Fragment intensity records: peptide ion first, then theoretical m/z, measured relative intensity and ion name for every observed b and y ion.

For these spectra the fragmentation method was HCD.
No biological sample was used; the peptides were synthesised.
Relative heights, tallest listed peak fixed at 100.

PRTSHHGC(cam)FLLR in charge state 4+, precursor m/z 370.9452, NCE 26
	144.605   1 <y(2)^2+>
	175.119   27 <y(1)>
	201.147   1 <y(3)^2+>
	258.465   1 <b(7)^3+>
	288.203   100 <y(2)>
	290.154   1 <b(5)^2+>
	311.808   4 <b(8)^3+>
	358.683   12 <b(6)^2+>
	387.194   26 <b(7)^2+>
	401.287   39 <y(3)>
	451.737   2 <y(7)^2+>
	467.209   64 <b(8)^2+>
	540.743   19 <b(9)^2+>
	548.355   9 <y(4)>
	579.300   17 <b(5)>
	716.359   2 <b(6)>
	765.408   1 <y(6)>

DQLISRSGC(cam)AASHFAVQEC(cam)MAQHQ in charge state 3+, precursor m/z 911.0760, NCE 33
	147.076   47 <y(1)>
	244.093   100 <b(2)>
	284.135   86 <y(2)>
	357.177   38 <b(3)>
	412.194   6 <y(3)>
	470.261   3 <b(4)>
	483.231   10 <y(4)>
	544.761   6 <b(10)^2+>
	557.293   3 <b(5)>
	614.271   4 <y(5)>
	692.325   32 <b(13)^2+>
	713.394   4 <b(6)>
	765.860   27 <b(14)^2+>
	800.426   4 <b(7)>
	801.378   30 <b(15)^2+>
	850.912   10 <b(16)^2+>
	903.345   4 <y(7)>
	914.942   6 <b(17)^2+>

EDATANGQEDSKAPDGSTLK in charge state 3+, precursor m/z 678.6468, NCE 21
	147.113   1 <y(1)>
	245.077   17 <b(2)>
	316.114   8 <b(3)>
	359.193   7 <y(7)^2+>
	394.711   2 <y(8)^2+>
	417.162   6 <b(4)>
	458.759   2 <y(9)^2+>
	488.199   4 <b(5)>
	502.275   8 <y(10)^2+>
	505.298   3 <y(5)>
	559.788   6 <y(11)^2+>
	602.242   2 <b(6)>
	624.309   8 <y(12)^2+>
	659.281   4 <b(13)^2+>
	688.339   6 <y(13)^2+>
	716.849   53 <y(14)^2+>
	773.871   100 <y(15)^2+>
	788.415   4 <y(8)>
	809.389   84 <y(16)^2+>
	859.913   38 <y(17)^2+>
	895.432   26 <y(18)^2+>
	952.945   4 <y(19)^2+>

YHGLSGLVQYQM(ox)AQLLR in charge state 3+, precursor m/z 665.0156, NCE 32
	175.119   27 <y(1)>
	288.203   22 <y(2)>
	301.130   24 <b(2)>
	358.151   10 <b(3)>
	364.690   6 <b(7)^2+>
	401.287   19 <y(3)>
	414.224   4 <b(8)^2+>
	471.235   10 <b(4)>
	478.253   2 <b(9)^2+>
	519.774   5 <y(8)^2+>
	529.346   20 <y(4)>
	558.267   4 <b(5)>
	559.785   2 <b(10)^2+>
	600.383   46 <y(5)>
	615.289   27 <b(6)>
	623.814   2 <b(11)^2+>
	697.332   2 <b(12)^2+>
	728.373   100 <b(7)>
	747.418   43 <y(6)>
	827.441   55 <b(8)>
	875.477   34 <y(7)>
	955.500   30 <b(9)>
	1038.540   37 <y(8)>
	1118.563   5 <b(10)>
	1166.599   8 <y(9)>
	1246.621   2 <b(11)>

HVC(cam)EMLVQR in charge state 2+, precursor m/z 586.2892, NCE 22
	175.119   7 <y(1)>
	237.135   77 <b(2)>
	303.178   3 <y(2)>
	397.165   4 <b(3)>
	402.246   3 <y(3)>
	468.225   1 <y(7)^2+>
	515.330   3 <y(4)>
	517.760   8 <y(8)^2+>
	526.208   4 <b(4)>
	646.370   6 <y(5)>
	657.248   2 <b(5)>
	770.332   4 <b(6)>
	775.413   9 <y(6)>
	869.401   4 <b(7)>
	935.444   100 <y(7)>
	997.459   3 <b(8)>
	1034.512   22 <y(8)>

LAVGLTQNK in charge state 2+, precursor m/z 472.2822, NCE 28
	147.113   22 <y(1)>
	185.128   62 <b(2)>
	261.156   8 <y(2)>
	284.197   8 <b(3)>
	341.218   6 <b(4)>
	380.222   15 <y(7)^2+>
	490.262   22 <y(4)>
	603.346   18 <y(5)>
	660.367   100 <y(6)>
	759.436   79 <y(7)>
	797.452   3 <b(8)>
	830.473   31 <y(8)>

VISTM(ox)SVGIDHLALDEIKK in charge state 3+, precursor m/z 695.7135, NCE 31
	147.113   11 <y(1)>
	213.160   41 <b(2)>
	275.208   13 <y(2)>
	300.192   6 <b(3)>
	388.292   6 <y(3)>
	517.334   10 <y(4)>
	533.816   4 <y(9)^2+>
	548.275   2 <b(5)>
	591.330   4 <y(10)^2+>
	632.361   7 <y(5)>
	676.383   19 <y(12)^2+>
	725.917   9 <y(13)^2+>
	745.445   6 <y(6)>
	769.433   23 <y(14)^2+>
	816.483   14 <y(7)>
	842.951   20 <y(15)^2+>
	893.474   19 <y(16)^2+>
	929.567   5 <y(8)>
	936.990   100 <y(17)^2+>
	993.532   7 <y(18)^2+>
	1066.625   7 <y(9)>
	1181.652   11 <y(10)>
	1294.737   2 <y(11)>
	1351.758   14 <y(12)>
	1537.858   2 <y(14)>